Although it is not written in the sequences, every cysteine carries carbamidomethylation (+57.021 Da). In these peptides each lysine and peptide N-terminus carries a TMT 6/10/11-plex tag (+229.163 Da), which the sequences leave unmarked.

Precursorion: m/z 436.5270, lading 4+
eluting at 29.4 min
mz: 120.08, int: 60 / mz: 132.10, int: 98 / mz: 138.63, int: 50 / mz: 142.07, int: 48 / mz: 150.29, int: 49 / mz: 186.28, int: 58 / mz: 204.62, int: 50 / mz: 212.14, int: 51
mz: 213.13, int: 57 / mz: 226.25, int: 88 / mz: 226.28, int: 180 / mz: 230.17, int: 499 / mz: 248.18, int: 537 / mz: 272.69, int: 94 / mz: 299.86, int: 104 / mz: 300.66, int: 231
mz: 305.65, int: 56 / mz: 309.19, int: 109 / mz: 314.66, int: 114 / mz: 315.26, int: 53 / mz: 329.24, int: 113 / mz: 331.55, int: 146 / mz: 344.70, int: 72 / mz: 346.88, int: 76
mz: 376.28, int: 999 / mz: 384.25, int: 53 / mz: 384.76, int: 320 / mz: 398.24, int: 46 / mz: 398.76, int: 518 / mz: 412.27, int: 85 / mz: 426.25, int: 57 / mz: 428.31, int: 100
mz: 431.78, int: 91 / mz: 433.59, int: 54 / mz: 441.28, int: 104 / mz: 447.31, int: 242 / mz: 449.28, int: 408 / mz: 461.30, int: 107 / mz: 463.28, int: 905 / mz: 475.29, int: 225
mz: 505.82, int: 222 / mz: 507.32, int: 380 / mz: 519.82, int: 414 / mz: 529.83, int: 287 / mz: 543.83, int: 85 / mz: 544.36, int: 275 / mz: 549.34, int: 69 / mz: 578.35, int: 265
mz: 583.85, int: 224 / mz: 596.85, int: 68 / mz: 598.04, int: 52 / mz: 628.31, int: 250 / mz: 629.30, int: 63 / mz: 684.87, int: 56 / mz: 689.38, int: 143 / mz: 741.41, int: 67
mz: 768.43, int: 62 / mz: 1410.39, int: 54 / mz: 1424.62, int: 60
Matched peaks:
y1+: 376.28
y2+: 447.31
y3+: 544.36
y3++: 272.69
y6++: 441.28
b3++: 431.78
b4++: 475.29
b5++: 543.83
immonium F: 120.08
intact tag: 230.17
Possible identities:
#1 KQFSHIPAK	near certain, 99%
PTMs: only the fixed ones
Elemental formula: C73[13C]12H138N17[15N]3O18
Monoisotopic mass: 1742.0812 Da
Mass error: -1.3 ppm
Bond coverage: 6 of 8
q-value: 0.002
Source protein: Calmodulin-regulated spectrin-associated protein 2 (CAMSAP2, Q08AD1)
Position in protein: 1449-1457
Order taken from the database: K1-F3

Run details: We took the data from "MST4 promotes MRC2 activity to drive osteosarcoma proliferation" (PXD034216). Material from Homo sapiens was analysed. The sample: strain: SaOS-2; material: osteosarcoma cells; tmt mix: MST4 overexpression and empty vector control, three replicates each. Protease: trypsin. The instrument was Orbitrap Fusion, and the fragmentation method was HCD.